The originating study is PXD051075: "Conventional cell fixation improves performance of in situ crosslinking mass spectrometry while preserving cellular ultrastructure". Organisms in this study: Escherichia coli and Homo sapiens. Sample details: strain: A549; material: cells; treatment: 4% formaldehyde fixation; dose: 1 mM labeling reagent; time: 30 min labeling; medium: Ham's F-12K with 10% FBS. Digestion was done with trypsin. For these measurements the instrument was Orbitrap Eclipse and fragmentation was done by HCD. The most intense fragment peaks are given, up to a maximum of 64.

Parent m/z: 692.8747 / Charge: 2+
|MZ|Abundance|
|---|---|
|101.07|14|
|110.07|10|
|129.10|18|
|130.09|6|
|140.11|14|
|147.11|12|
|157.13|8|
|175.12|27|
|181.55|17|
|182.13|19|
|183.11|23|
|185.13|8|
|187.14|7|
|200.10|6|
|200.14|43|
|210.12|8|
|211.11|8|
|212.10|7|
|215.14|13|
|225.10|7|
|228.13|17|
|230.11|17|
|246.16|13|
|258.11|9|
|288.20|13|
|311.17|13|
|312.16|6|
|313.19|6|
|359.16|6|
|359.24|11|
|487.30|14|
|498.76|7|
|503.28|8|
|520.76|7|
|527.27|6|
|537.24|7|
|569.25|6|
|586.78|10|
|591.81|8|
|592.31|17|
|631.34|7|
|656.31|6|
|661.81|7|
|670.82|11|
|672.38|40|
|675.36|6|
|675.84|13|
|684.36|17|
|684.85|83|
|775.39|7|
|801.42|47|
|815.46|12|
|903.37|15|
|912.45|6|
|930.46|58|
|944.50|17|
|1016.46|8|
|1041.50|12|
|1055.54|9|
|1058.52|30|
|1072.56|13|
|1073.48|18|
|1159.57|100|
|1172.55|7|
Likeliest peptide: LAQQEK[Propionyl]QEQVK (about even)
Observed mass: 1383.735 Da
Identified fragments:
- 101.07: imm(Q)
- 129.10: y1-H2O
- 130.09: y1-NH3
- 147.11: y1
- 157.13: a2
- 185.13: b2
- 313.19: b3
- 503.28: y4
- 591.81: y9-H2O^2+
- 631.34: y5
- 684.36: prec-NH3^2+
- 815.46: y6
- 944.50: y7
- 1055.54: y8-NH3
- 1072.56: y8